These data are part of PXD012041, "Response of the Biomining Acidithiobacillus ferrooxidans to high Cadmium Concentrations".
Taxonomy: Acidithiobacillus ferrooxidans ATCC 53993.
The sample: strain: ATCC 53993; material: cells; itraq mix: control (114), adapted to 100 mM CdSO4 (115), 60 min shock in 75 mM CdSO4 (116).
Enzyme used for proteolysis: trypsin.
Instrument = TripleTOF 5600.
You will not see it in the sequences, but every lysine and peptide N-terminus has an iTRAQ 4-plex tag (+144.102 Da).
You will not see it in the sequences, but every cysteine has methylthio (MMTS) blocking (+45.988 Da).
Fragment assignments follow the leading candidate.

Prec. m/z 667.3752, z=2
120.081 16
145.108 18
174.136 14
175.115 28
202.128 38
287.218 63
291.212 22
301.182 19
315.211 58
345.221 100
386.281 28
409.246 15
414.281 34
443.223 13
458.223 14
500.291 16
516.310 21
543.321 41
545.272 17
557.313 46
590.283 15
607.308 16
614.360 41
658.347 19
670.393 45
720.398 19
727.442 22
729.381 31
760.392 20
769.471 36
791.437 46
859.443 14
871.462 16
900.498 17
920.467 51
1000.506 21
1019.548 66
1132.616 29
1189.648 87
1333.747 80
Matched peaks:
175.115,y1
345.221,y3
607.308,y5
720.398,y6
791.437,y7
920.467,y8
1019.548,y9
1132.616,y10
202.128,b1
315.211,b2
414.281,b3
543.321,b4
614.360,b5
727.442,b6
443.223,y4-NH3
590.283,y5-NH3
174.136,a1
287.218,a2
386.281,a3
1333.747,parent
120.081,imm F
145.108,cleaved tag
Shortlist:
1) GIVEALFDGIR, secure
Elemental formula: C58[13C]3H100N15[15N]O17
Explained intensity: 64%
Backbone bonds with an ion: 8 of 10
Taxon: Acidithiobacillus ferrooxidans
Residues the ladder does not order: F7-D8, G9-I10